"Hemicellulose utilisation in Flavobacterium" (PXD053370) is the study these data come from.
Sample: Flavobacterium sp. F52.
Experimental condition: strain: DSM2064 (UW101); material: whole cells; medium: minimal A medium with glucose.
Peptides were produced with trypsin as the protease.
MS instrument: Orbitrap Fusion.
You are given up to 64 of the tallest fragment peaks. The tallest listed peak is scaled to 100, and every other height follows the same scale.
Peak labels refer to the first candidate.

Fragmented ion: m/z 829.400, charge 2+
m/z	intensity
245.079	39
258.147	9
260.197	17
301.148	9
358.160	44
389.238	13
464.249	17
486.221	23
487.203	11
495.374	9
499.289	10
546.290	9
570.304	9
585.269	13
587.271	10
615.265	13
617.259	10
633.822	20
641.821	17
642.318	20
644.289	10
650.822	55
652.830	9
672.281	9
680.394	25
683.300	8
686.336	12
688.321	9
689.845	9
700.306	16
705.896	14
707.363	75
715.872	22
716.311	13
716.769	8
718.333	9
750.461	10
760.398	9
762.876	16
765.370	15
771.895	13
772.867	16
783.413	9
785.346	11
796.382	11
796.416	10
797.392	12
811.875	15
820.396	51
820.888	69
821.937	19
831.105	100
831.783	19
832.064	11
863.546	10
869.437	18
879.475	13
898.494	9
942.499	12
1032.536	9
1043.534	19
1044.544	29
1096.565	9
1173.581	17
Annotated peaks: {"y2+": 260.197, "y3+": 389.238, "y5+": 680.394, "y7+": 942.499, "y8+": 1043.534, "y10++": 650.822, "y11++": 707.363, "y12++": 771.895, "b2+": 245.079, "b3+": 358.160, "b4+": 486.221, "b5+": 615.265, "b6+": 716.311, "y10-H2O++": 641.821, "y10-NH3++": 642.318, "y12-H2O++": 762.876, "a5+": 587.271, "p-H2O++": 820.396, "p-NH3++": 820.888}
Putative peptide: DELQETFDKYELK
Estimated probability: 99%
Mods: none | Chemical formula: C74H112N16O27 | Monoisotopic mass: 1656.7883 Da | Share of listed intensity explained: 46% | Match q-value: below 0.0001 | Precursor neutral mass: 1656.785 Da